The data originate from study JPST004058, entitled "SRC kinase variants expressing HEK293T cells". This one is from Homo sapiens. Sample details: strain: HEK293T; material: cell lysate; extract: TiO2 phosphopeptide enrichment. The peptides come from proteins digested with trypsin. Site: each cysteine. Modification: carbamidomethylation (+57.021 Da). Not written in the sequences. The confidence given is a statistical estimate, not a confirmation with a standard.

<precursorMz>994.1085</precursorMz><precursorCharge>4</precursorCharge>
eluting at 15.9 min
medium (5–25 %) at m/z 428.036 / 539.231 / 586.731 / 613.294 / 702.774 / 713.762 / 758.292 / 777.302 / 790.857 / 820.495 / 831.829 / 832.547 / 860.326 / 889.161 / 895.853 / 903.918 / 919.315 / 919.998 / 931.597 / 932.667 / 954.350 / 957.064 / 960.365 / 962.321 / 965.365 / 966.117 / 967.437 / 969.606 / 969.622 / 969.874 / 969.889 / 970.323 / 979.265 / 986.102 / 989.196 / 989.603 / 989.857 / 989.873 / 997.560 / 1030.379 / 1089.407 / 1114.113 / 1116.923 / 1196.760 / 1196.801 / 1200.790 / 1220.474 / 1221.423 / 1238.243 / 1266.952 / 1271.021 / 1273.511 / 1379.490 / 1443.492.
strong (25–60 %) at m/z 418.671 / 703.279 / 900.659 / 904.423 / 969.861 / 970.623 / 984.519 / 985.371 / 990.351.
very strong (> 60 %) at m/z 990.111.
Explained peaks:
- 1221.423: y21 2+
- 919.315: y24 3+ +GQE
- 962.321: y25 3+ +E
- 960.365: b8
- 1089.407: b9 +E
- 758.292: b13-NH3 2+
- 1266.952: b22-NH3 2+
- 969.622: parent-H3PO4 4+
- 989.603: parent-H2O 4+
- 989.857: parent-NH3 4+
- 969.874: parent-H3PO4 4+ isotope
Sequence: EEEGEKEEEEGQEEEEEEDEGAKS(ph)DQAEEGGS(ph)EK
Posterior probability: 60%
Neutral mass: 3972.405 Da